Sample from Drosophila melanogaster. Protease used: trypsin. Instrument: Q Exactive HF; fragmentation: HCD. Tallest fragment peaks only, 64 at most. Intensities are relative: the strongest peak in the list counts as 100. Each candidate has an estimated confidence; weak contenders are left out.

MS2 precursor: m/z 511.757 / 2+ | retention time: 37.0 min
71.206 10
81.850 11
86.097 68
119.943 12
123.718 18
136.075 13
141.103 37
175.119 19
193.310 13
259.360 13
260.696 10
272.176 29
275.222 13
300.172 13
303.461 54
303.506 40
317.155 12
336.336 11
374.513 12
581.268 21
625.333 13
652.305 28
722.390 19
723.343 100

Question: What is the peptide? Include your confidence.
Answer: LWAAYQDR, confident

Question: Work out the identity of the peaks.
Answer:
immonium L/I: 86.10
immonium Y: 136.08
y1: 175.12
a2: 272.18
b2: 300.17
y4: 581.27
y5: 652.31
y6: 723.34

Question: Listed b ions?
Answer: b2.